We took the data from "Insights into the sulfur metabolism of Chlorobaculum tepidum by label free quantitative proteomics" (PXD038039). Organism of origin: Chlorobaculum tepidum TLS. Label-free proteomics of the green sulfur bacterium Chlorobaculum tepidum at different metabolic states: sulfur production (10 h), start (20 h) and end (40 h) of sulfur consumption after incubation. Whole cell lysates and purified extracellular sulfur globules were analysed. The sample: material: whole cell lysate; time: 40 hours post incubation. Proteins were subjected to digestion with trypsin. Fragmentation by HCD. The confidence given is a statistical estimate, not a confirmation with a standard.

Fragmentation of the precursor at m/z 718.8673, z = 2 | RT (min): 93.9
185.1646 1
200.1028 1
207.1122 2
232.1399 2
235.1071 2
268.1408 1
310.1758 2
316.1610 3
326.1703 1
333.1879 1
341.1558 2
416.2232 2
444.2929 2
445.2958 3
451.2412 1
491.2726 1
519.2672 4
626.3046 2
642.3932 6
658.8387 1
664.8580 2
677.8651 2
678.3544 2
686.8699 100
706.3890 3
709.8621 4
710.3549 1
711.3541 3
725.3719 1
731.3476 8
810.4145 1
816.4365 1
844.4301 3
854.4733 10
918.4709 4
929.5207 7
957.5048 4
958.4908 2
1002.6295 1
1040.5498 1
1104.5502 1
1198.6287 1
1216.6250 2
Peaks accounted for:
- y2 +GR, 232.1399
- y3 +T, 333.1879
- y6 +LIM[Oxidation], 706.3890
- y8 +PD, 918.4709
- b2 +YA, 235.1071
- b4 +QR, 519.2672
- b6 +PD, 731.3476
- b7 +L, 844.4301
- b9 +IM[Oxidation], 1104.5502
- y3-17, 316.1610
- y4-64, 416.2232
- y6-64, 642.3932
- y8-64, 854.4733
- b9-64, 1040.5498
- a2, 207.1122
- a4, 491.2726
- a7, 816.4365
- precursor-64^2, 686.8699
- precursor-18^2, 709.8621
- precursor-17^2, 710.3549
- internal PDL, 326.1703
Leading candidate: YAQRPDLIM[Oxidation]TGR
Conf.: 0.99
Molecular formula: C61H101N19O19S
Monoisotopic mass: 1435.7242 Da
Precursor error: -2.9 ppm
Explained intensity: 78%
Bonds covered: 6 of 11
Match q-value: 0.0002
Protein: Glutamine synthetase (glnA, Q8KCK4)
Protein positions: 213-224
Neutral mass: 1435.720 Da
Specificity: one end was not made by the enzyme
Order taken from the database: Y1-A2, Q3-R4, P5-D6, I8-M9, G11-R12